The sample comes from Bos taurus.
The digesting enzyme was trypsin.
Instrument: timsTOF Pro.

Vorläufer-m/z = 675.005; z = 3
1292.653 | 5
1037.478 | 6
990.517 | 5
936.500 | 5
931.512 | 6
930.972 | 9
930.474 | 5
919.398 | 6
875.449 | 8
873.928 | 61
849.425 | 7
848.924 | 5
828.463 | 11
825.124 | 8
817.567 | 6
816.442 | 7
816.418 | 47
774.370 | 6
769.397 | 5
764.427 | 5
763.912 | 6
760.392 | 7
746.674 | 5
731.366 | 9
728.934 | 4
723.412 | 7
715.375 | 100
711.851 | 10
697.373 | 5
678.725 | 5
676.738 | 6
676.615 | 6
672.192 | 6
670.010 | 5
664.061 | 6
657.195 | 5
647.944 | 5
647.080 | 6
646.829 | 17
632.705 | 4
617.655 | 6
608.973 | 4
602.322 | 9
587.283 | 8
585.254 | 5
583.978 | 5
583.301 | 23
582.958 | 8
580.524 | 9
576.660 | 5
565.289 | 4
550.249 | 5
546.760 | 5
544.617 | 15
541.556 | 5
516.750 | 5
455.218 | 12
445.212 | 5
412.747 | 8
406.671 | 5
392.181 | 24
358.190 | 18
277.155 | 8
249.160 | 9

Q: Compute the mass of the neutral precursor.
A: The neutral mass is 2021.993 Da, from (m/z − 1.00728) × 3.

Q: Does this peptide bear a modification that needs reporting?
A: No reportable modification.

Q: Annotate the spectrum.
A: {"a2": 249.160, "b2": 277.155, "y6^2": 358.190, "b3": 392.181, "int(DPLE)": 455.218, "y14^3": 544.617, "y10^2": 565.289, "y15^3": 582.958, "b5": 602.322, "y11^2": 646.829, "y6-H2O": 697.373, "y6": 715.375, "b6": 731.366, "y14^2": 816.418, "y7": 828.463, "y15^2": 873.928, "y16^2": 930.474, "y16^2 iso1": 930.972, "y11": 1292.653}

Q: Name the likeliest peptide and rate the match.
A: {"YLDPLEYSDVIPEADRK": "99%"}